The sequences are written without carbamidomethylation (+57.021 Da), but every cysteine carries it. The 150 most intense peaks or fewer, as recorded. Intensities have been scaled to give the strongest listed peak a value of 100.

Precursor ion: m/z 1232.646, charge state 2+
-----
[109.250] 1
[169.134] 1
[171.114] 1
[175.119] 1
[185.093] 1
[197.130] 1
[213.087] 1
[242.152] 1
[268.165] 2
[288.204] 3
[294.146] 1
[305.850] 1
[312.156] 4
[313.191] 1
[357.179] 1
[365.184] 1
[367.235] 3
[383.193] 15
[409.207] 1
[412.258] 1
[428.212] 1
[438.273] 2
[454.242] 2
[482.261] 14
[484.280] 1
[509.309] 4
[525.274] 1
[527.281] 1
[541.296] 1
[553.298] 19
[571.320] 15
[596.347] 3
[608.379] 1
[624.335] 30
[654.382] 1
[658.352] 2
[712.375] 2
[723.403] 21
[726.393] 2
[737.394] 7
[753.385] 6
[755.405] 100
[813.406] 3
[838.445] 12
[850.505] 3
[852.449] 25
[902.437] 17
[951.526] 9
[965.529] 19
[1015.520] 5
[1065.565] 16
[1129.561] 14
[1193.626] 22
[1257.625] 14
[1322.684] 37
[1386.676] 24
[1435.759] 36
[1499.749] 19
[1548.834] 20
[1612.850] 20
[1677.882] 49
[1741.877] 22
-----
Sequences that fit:
#1 DPVAVAAVELLEQNLM[+15.9949]PSPGELR [99%]
Mods: oxidation on M16
Elemental formula: C107H178N28O36S
Calculated mass: 2463.2679 Da
Share of listed intensity explained: 90%
Backbone bonds with an ion: 19 of 22
Taxon: Toxoplasma gondii
Identified fragments: internal-PV-CO (169.134), internal-VA (171.114), y1 (175.119), a2 (185.093), internal-PV (197.130), b2 (213.087), internal-AVA (242.152), internal-PVA (268.165), y2 (288.204), b3-H2O (294.146), b3 (312.156), b4-H2O (365.184), internal-PVAV (367.235), b4 (383.193), internal-PVAVA (438.273), b5 (482.261), internal-LLEQ (484.280), internal-PVAVAA (509.309), b6 (553.298), y5 (571.320), b7 (624.335), y6 (658.352), b8 (723.403), y7-H2O (737.394), y7 (755.405), y8-CH4SO (838.445), b9 (852.449), y8 (902.437), y9-CH4SO (951.526), b10 (965.529), y9 (1015.520), y10-CH4SO (1065.565), y10 (1129.561), y11-CH4SO (1193.626), y11 (1257.625), y12 (1386.676), y13-CH4SO (1435.759), y13 (1499.749), y14-CH4SO (1548.834), y14 (1612.850), y15-CH4SO (1677.882), y15 (1741.877)

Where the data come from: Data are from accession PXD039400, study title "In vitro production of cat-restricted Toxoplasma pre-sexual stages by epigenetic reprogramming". Organisms in this study: Homo sapiens and Toxoplasma gondii RH. Experimental condition: strain: RH AP2XII-1 mAID / AP2XI-2 mAID; material: infected human foreskin fibroblast cells; genotype: AP2XII-1 and AP2XI-2 conditional double knockdown (auxin-inducible degron); treatment: indole-3-acetic acid (AP2 depletion); time: 48 h; medium: DMEM with 10% fetal bovine serum. The protease here was trypsin. The spectra were recorded on Q Exactive HF.